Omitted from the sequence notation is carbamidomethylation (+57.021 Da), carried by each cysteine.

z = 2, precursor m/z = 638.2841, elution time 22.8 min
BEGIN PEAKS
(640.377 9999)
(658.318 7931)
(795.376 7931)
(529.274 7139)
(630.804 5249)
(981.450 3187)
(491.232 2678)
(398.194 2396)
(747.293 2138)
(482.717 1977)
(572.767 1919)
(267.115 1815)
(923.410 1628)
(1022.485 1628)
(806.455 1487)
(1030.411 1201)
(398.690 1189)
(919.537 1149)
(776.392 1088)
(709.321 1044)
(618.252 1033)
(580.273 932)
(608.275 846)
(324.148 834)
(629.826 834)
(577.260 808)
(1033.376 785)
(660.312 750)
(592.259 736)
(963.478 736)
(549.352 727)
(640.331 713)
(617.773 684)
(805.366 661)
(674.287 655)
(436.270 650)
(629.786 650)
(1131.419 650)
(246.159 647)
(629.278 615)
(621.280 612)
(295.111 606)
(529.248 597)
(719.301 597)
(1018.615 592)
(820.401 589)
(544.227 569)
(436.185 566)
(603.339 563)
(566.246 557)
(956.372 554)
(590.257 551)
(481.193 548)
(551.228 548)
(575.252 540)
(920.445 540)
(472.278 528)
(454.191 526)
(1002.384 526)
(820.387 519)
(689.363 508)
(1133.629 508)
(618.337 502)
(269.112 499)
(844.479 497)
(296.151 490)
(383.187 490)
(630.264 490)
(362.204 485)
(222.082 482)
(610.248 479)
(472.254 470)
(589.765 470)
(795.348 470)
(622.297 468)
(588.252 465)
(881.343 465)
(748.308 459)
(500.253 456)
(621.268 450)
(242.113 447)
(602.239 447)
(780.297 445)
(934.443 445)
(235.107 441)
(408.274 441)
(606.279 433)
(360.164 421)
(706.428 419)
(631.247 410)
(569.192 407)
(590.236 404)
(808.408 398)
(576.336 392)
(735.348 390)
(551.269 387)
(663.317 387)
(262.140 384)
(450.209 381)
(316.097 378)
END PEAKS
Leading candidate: MYWHEGPEAR
Confidence in the match: 99%
Share of listed intensity explained: 43% | Cleavages seen: 8 of 9 | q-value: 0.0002 | Protein: Right handed beta helix domain-containing protein (EDS130_LOCUS40395, A0A814WPG5) | Neutral mass: 1274.554 Da | Residues the ladder does not order: P7-E8
Labelled peaks: 246.159 -> y2 | 267.115 -> a2 | 295.111 -> b2 | 296.151 -> internal WH-CO | 324.148 -> internal WH | 398.194 -> y7(2+) | 472.254 -> y4 | 481.193 -> b3 | 482.717 -> y8-NH3(2+) | 491.232 -> y8(2+) | 529.274 -> y5 | 551.228 -> b9(2+) | 572.767 -> y9(2+) | 590.257 -> a4 | 618.252 -> b4 | 629.278 -> precursor-H2O(2+) | 658.318 -> y6 | 719.301 -> a5 | 747.293 -> b5 | 795.376 -> y7 | 981.450 -> y8 | 1030.411 -> b8

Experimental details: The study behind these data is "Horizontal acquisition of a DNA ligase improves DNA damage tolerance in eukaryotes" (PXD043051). The sample was sourced from Adineta vaga. Cleaved with trypsin. The data come from timsTOF Pro.